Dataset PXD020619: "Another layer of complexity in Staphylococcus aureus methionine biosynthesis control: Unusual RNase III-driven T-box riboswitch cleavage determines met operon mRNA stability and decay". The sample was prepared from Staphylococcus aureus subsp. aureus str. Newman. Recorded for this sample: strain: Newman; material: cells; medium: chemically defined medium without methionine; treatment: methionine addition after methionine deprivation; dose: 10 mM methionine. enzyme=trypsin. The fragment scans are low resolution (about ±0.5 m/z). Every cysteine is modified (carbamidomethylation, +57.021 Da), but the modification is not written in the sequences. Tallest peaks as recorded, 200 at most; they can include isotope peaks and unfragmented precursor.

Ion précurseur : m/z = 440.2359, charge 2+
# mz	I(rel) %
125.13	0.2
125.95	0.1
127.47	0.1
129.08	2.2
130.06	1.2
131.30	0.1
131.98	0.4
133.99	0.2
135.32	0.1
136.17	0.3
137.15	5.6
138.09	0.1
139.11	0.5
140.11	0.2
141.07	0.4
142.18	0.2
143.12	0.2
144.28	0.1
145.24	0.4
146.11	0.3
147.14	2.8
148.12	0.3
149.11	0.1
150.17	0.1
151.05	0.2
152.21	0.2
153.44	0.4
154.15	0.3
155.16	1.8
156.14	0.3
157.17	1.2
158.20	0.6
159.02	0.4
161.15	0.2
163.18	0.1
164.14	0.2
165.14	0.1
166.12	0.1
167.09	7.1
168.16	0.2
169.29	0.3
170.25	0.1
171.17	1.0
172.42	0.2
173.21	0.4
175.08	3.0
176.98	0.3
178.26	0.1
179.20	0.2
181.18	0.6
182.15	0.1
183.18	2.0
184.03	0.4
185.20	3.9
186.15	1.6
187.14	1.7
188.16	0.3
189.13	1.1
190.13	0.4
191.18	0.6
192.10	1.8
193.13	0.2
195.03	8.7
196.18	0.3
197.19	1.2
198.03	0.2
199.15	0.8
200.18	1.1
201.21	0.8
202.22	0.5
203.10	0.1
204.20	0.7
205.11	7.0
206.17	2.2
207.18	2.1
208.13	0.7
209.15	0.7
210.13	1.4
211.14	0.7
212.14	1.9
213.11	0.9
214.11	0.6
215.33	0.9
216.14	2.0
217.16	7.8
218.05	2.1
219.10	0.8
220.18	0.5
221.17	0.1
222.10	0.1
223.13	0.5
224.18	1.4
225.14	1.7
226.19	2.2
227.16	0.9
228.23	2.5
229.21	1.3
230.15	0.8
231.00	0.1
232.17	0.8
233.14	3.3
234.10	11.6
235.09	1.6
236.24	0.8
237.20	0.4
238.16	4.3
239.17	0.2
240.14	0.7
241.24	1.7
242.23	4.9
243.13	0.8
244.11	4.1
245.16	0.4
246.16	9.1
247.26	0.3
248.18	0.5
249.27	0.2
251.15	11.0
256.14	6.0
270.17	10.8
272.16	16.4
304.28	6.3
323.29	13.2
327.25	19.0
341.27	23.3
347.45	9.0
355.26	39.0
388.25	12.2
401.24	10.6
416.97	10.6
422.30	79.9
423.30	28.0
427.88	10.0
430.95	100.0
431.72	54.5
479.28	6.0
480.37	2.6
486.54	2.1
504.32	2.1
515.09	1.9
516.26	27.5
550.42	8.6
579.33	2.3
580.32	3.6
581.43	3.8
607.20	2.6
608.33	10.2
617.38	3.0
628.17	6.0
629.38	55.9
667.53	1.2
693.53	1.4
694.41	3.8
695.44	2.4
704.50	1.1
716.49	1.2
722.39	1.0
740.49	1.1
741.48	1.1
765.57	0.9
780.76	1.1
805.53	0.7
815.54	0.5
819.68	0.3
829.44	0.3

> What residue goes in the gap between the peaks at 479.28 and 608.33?
Gap of 129.05 observed, consistent with residue mass 129.04 for glutamate (E).

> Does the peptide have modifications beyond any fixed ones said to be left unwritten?
Yes, this peptide has a heavy SILAC label on K2 and a heavy SILAC label on R7.

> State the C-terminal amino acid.
R = arginine.

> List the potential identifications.
NK(+8.01)LDESR(+10.01)
Confidence in the match: very strong, 98%

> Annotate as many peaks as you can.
{"185.20": "y1", "272.16": "y2", "401.24": "y3", "516.26": "y4", "629.38": "y5", "251.15": "b2", "479.28": "b4", "608.33": "b5", "167.09": "y1-H2O", "233.14": "b2-H2O", "234.10": "b2-NH3", "580.32": "a5", "430.95": "precursor-H2O++", "480.37": "b4 iso1"}

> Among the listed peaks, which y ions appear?
y1, y2, y3, y4 and y5.

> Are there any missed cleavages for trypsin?
Zero missed sites.